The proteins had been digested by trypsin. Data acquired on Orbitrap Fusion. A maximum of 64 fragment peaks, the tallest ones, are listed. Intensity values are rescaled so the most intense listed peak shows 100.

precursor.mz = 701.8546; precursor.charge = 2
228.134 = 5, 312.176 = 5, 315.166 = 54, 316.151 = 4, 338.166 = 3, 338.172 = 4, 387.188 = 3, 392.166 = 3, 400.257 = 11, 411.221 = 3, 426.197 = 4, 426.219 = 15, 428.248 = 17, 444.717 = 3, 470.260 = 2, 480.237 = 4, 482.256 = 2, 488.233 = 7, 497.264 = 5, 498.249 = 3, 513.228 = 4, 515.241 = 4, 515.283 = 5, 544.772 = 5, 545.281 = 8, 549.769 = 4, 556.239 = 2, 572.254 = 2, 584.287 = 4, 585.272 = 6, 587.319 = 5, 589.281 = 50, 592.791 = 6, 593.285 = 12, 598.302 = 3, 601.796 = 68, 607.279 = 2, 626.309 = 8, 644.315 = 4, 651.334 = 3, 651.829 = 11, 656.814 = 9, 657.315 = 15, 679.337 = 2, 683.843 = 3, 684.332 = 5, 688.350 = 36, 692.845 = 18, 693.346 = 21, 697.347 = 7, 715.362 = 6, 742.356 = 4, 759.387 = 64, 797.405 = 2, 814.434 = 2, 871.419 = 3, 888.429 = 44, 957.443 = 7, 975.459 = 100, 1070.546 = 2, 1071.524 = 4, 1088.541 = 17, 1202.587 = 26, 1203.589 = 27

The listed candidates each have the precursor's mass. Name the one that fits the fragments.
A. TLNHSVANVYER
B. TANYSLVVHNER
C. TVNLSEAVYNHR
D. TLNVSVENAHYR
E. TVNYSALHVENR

C, which is TVNLSEAVYNHR.

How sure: very high, 99%
Annotated peaks: internal NL 228.134; y2 312.176; b3 315.166; internal SEAV 387.188; a4 400.257; b4-NH3 411.221; y3 426.219; b4 428.248; y7 2+ 444.717; y8 2+ 488.233; b5-H2O 497.264; b5-NH3 498.249; b5 515.283; y9 2+ 544.772; y4-NH3 572.254; y4 589.281; y10-H2O 2+ 592.791; y10-NH3 2+ 593.285; y10 2+ 601.796; b6-H2O 626.309; b6 644.315; y11 2+ 651.334; y5 688.350; precursor-H2O 2+ 692.845; precursor-NH3 2+ 693.346; b7-H2O 697.347; b7 715.362; y6-NH3 742.356; y6 759.387; b8-NH3 797.405; b8 814.434; y7 888.429; y8-H2O 957.443; y8 975.459; y9-H2O 1070.546; y9-NH3 1071.524; y9 1088.541; y10 1202.587; y10 isotope 1203.589